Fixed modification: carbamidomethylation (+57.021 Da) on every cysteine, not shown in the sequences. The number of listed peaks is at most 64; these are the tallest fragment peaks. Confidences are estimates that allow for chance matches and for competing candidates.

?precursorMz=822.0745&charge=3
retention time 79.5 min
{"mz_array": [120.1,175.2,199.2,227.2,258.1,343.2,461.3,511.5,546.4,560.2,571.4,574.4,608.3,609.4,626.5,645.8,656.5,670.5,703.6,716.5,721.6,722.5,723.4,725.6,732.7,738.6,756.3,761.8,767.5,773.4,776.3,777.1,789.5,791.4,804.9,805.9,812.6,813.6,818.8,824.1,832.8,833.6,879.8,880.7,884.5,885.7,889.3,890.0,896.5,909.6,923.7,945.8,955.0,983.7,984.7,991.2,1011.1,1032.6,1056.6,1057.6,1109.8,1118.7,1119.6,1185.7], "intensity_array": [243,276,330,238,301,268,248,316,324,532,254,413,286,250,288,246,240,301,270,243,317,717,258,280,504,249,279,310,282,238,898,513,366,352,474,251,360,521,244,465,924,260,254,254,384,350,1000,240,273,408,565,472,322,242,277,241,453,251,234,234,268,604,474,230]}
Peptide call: ACDNLLLLSSSGNPHYLSAGAFR at M+1 [high]
PTMs: only the fixed ones | Calculated mass: 2462.2012 Da | Share of listed intensity explained: 36% | Bonds covered: 12 of 22 | Observed mass: 2463.202 Da (M+1 peak)
Peaks accounted for: 120.1 -> immonium F; 175.2 -> y1+; 461.3 -> b4+; 511.5 -> y9++; 560.2 -> y10++; 574.4 -> b5+; 645.8 -> y12++; 703.6 -> y7-H2O+; 721.6 -> y7+; 732.7 -> y14++; 776.3 -> y15++; 832.8 -> y16++; 884.5 -> y8+; 889.3 -> y17++; 945.8 -> y18++; 983.7 -> b9-NH3+; 1118.7 -> y10+; 1119.6 -> y10+ M+1

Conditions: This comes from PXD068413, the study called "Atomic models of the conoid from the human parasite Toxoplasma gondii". Sample origin: Toxoplasma gondii. Peptides were generated by digestion with trypsin. These spectra were measured on Orbitrap Eclipse. The fragment scans are low resolution (about ±0.5 m/z).